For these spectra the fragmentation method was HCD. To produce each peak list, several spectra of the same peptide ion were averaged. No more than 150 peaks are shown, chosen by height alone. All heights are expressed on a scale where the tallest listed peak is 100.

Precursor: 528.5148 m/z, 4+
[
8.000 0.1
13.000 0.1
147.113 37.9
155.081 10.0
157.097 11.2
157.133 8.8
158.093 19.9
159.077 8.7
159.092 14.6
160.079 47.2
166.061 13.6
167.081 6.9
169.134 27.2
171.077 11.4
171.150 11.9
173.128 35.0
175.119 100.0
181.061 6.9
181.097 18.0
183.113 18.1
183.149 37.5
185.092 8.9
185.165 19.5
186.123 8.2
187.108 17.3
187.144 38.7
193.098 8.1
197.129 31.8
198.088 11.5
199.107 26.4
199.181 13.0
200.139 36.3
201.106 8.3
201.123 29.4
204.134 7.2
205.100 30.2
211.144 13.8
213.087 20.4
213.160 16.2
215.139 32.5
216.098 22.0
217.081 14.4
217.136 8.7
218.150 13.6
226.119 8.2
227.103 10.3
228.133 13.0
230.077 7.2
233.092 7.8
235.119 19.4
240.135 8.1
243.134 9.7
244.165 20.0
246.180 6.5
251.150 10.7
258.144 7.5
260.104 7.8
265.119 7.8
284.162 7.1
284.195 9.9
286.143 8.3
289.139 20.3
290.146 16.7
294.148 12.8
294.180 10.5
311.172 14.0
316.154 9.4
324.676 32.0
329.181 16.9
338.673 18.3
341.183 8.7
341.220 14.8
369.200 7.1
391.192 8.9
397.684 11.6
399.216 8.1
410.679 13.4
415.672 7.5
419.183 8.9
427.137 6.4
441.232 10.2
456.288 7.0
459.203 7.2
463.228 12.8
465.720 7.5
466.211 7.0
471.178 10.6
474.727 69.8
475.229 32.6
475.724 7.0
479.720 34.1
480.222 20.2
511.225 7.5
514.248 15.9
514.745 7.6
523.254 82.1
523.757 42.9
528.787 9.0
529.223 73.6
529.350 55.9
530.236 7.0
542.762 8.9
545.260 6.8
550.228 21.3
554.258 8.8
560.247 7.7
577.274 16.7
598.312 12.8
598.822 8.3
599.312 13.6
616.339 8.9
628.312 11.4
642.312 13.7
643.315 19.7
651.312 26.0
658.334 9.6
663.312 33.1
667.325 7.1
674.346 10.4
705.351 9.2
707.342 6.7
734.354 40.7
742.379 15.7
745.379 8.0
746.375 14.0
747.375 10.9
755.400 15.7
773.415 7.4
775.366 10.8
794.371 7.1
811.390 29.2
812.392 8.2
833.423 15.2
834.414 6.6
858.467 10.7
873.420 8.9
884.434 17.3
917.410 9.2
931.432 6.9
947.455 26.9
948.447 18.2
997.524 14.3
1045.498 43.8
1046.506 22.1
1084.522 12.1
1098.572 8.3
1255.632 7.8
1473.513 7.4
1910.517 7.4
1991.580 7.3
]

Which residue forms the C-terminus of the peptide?
Arginine [R].

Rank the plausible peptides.
GIGC(cam)SKVPDIHNVALMEDR [firm, 99%]

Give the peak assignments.
158.09 → y1-NH3
175.12 → y1
200.14 → a3
228.13 → b3
284.20 → VAL internal
391.19 → b8-H2O++
419.18 → y3
463.23 → PDIH internal
465.72 → y8-NH3++
475.23 → C(cam)SKV internal
480.22 → DIHN internal
514.25 → b10++
514.75 → b10++ iso1
542.76 → y9++
550.23 → y4
577.27 → PDIHN internal
599.31 → y10++
663.31 → y5
705.35 → y12++
734.35 → y6
746.38 → y13-NH3++
833.42 → y7
834.41 → y7 iso1
947.46 → y8
948.45 → y8 iso1
1084.52 → y9

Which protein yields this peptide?
Malate synthase G (glcB, P37330), residues 614 to 632.

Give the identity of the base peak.
m/z 175.119, ion y1, the last residue (R), charge 1+.

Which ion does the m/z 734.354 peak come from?
m/z 734.354 is due to y6, that is, the last 6 residues (ALMEDR), charge 1+.